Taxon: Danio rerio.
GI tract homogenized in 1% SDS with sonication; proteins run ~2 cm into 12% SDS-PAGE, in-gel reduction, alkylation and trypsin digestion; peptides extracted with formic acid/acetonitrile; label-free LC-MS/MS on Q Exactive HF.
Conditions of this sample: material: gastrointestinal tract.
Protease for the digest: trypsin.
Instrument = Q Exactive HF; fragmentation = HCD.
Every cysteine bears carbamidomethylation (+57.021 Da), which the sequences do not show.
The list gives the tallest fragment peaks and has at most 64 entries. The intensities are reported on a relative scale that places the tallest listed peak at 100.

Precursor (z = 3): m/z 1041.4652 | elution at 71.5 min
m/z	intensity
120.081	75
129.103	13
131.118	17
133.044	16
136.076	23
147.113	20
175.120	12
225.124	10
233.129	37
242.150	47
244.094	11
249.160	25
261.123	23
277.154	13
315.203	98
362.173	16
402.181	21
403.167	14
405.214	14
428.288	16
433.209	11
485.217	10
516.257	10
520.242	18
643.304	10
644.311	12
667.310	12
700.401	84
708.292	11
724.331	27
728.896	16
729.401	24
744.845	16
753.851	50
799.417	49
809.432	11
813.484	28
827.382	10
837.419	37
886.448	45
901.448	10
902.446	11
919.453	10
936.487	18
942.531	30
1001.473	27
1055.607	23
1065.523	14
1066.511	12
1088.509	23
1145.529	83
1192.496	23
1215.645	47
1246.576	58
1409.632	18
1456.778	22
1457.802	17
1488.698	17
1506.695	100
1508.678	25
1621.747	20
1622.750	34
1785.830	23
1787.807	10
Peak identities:
1506.695: y14
315.203: y3
1145.529: y11
120.081: immonium F
1246.576: y12
753.851: y14(2+)
799.417: y7
242.150: int(IQ)
886.448: y8
233.129: int(PY-CO)
837.419: b7
1001.473: y9
724.331: b6
249.160: a2
136.076: immonium Y
1088.509: y10
261.123: int(PY)
147.113: y1
936.487: b8
1409.632: y13
520.242: b4
133.044: immonium C(cam)
428.288: y4
362.173: int(PYT)
744.845: y14-H2O(2+)
405.214: b3
1065.523: b9
129.103: y1-H2O
277.154: b2
667.310: b5
244.094: int(QD)
433.209: int(DFGI)
827.382: y15(2+)
919.453: b8-NH3
485.217: int(PCNL)
Suggested sequence: YIQDFGIVEEDCFPYTGSDSPCNLPAK
Chance of being right: 0.99
Mods: only the fixed ones
Chemical formula: C138H200N32O47S2
Cleavages seen: 20 of 26
From protein: Dipeptidyl peptidase 1 (ctsc, Q6P2V1)
Location: 302-328
Neutral mass: 3121.374 Da